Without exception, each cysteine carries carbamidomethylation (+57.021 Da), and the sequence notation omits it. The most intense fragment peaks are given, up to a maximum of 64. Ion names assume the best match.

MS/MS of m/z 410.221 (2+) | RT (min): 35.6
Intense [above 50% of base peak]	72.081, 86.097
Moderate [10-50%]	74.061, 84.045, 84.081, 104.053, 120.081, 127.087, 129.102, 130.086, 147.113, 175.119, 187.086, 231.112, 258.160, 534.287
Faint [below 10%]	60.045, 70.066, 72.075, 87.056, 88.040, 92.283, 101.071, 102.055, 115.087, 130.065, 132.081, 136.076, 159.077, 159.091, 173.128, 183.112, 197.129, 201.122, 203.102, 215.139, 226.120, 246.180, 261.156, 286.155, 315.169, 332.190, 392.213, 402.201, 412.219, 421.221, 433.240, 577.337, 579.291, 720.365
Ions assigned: 147.11 y1 +K; 261.16 y2 +N; 332.19 y3 +A; 433.24 y4 +T; 534.29 y5 +T; 720.37 y6 +W; 286.16 b2 +VW; 129.10 y1-18; 130.09 y1-17; 315.17 y3-17; 258.16 a2; 72.08 V immonium; 74.06 T immonium; 84.08 K-17 immonium; 87.06 N immonium; 159.09 W immonium
Match: VWTTANK
Confidence: 0.99
PTMs: none; Elemental formula: C37H58N10O11; Share of listed intensity explained: 48%; Bond coverage: 6 of 6; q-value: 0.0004; Source protein: Translation factor tu domain 2 (THAPSDRAFT_269148, B8C469); Precursor neutral mass: 818.427 Da

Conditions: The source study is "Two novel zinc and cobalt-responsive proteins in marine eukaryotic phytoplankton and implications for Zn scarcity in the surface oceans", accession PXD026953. Experimental condition: organism: Thalassiosira pseudonana; strain: CCMP1335; material: whole cells; treatment: zinc added (no cobalt); time: log phase; medium: EDTA-buffered trace metal seawater medium. The peptides result from digestion with trypsin. These spectra were measured on Q Exactive.